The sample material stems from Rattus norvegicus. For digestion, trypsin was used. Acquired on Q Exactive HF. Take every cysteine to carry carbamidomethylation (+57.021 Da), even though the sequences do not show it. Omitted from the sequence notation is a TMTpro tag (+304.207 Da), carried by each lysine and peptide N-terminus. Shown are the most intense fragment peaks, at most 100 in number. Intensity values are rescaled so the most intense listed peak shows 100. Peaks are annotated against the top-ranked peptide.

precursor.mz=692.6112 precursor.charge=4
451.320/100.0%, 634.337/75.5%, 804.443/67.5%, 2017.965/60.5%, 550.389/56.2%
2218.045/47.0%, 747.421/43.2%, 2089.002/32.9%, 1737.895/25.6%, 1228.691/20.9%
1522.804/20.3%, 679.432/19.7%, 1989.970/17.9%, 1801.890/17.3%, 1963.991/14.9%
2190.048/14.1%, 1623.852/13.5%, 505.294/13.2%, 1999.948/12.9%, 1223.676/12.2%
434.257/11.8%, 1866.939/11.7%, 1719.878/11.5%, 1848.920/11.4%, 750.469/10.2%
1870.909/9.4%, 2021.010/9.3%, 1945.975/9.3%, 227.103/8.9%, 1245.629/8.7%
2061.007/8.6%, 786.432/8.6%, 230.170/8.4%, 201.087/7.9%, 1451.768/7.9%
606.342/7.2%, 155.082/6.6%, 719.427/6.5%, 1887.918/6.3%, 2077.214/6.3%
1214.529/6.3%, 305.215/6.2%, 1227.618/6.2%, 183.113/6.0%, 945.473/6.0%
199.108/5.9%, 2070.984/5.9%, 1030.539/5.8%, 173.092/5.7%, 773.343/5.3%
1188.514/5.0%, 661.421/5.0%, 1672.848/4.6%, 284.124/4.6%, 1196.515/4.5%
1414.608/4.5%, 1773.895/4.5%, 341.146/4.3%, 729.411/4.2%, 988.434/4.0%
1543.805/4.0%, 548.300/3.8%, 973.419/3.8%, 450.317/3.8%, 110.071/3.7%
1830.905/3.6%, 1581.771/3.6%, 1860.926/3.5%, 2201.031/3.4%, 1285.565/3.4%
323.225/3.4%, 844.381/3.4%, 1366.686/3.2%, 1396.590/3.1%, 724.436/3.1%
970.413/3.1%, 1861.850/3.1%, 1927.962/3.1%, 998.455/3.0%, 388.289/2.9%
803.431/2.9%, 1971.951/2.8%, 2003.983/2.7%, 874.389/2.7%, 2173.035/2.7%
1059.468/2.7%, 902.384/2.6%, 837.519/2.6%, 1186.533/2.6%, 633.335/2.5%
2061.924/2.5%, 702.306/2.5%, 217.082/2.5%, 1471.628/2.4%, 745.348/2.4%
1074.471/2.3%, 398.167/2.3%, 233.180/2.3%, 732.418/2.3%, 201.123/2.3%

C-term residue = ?
Lysine (K)

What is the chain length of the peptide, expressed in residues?
Residue count: 20.

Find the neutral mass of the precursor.
Neutral mass = 4 × (m/z − 1.00728) = 2766.416 Da.

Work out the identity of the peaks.
| m/z | ion |
|---|---|
| 451.320 | y1 |
| 550.389 | y2 |
| 679.432 | y3 |
| 750.469 | y4 |
| 548.300 | y7 2+ |
| 1451.768 | y10 |
| 1522.804 | y11 |
| 1623.852 | y12 |
| 1737.895 | y13 |
| 1866.939 | y14 |
| 1963.991 | y15 |
| 2021.010 | y16 |
| 434.257 | b1 |
| 505.294 | b2 |
| 634.337 | b3 |
| 747.421 | b4 |
| 804.443 | b5 |
| 1030.539 | b7 |
| 1245.629 | b9 |
| 1543.805 | b12 |
| 1672.848 | b13 |
| 1801.890 | b14 |
| 2017.965 | b16 |
| 2089.002 | b17 |
| 2218.045 | b18 |
| 661.421 | y3-H2O |
| 803.431 | y12-H2O 2+ |
| 1719.878 | y13-H2O |
| 1848.920 | y14-H2O |
| 1945.975 | y15-H2O |
| 2003.983 | y16-NH3 |
| 729.411 | b4-H2O |
| 786.432 | b5-H2O |
| 1227.618 | b9-H2O |
| 1870.909 | b15-H2O |
| 1999.948 | b16-H2O |
| 2070.984 | b17-H2O |
| 2201.031 | b18-NH3 |
| 606.342 | a3 |
| 719.427 | a4 |
| 1773.895 | a14 |
| 1989.970 | a16 |
| 2061.007 | a17 |
| 2190.048 | a18 |
| 155.082 | internal-GP |
| 173.092 | internal-TA |
| 199.108 | internal-PE-CO |
| 201.087 | internal-AE |
| 217.082 | internal-ES |
| 227.103 | internal-PE |
| 284.124 | internal-GPE |
| 341.146 | internal-PEN |
| 398.167 | internal-GPEN |
| 305.215 | whole tag |

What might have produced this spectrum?
EAELGPENTAAREESEAEVK [high, 99%]

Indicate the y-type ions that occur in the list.
y1, y2, y3, y4, y7, y10, y11, y12, y13, y14, y15 and y16.